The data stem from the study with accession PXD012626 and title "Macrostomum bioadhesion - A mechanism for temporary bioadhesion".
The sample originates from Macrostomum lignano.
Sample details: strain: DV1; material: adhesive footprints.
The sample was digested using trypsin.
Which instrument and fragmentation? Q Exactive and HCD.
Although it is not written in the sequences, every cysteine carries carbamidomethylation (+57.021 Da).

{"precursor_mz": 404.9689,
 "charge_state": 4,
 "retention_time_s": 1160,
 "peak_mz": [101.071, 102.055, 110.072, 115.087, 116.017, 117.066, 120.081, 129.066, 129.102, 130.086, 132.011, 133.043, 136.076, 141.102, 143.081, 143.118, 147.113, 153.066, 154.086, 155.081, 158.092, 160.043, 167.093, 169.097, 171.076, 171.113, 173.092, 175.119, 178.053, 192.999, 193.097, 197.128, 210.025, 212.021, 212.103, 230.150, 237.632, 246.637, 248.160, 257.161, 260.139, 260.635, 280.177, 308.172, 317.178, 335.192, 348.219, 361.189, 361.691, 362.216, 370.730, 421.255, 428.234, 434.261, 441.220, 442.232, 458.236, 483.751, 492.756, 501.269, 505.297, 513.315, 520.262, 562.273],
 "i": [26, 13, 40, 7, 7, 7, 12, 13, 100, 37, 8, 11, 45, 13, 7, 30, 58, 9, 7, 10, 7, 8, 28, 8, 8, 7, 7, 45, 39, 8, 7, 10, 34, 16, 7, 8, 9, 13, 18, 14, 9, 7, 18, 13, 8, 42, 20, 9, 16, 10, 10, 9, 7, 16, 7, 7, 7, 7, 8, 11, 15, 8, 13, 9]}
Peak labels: y1 = 147.113, y2 = 248.160, y3 = 335.192, y4 = 434.261, y5 = 505.297, y6(2+) = 317.178, b6(2+) = 362.216, b7(2+) = 442.232, b8(2+) = 492.756, y1-H2O = 129.102, y1-NH3 = 130.086, y2-H2O = 230.150, b8-H2O(2+) = 483.751, immonium Q = 101.071, immonium C(cam) = 133.043
Best match: KNRPNICTQAVSTK
Assignment confidence: very high
Alternatives: none close
Modifications: only the fixed ones
Elemental formula: C66H117N23O22S
Bond coverage: 8 of 13
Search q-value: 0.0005
Measured neutral mass: 1615.846 Da
Residues the ladder does not order: K1-I6